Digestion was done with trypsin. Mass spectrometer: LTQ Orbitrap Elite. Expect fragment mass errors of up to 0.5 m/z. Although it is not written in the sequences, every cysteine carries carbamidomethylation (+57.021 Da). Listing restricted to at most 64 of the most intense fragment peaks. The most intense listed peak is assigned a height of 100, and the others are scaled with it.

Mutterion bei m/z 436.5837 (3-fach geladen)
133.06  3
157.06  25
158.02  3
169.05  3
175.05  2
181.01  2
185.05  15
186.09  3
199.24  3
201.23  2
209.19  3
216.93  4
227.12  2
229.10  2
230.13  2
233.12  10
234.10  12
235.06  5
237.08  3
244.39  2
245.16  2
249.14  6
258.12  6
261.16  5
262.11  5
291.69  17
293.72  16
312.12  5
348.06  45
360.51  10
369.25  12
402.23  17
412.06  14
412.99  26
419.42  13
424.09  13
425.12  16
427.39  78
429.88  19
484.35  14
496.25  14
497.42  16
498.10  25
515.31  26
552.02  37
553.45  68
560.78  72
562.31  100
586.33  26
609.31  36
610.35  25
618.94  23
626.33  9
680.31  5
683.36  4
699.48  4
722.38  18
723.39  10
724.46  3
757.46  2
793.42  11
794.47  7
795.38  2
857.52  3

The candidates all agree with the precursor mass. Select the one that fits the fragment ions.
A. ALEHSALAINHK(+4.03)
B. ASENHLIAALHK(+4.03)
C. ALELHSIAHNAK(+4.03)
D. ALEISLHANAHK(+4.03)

Answer: A, ALEHSALAINHK(+4.03). b and y ions that find a matching peak: 15 for A, 4 for B, 7 for C and 7 for D.

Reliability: secure
Fragment ions: a2 at 157.06; b2 at 185.05; y6^3 at 234.10; y5^2 at 293.72; y3 at 402.23; y11^3 at 412.99; y9^2 at 498.10; y4 at 515.31; y10-H2O^2 at 553.45; y10^2 at 562.31; y5 at 586.33; b6 at 609.31; y11^2 at 618.94; y6 at 699.48; b7 at 722.38; b7 isotope at 723.39; b8 at 793.42; b8 isotope at 794.47; y8 at 857.52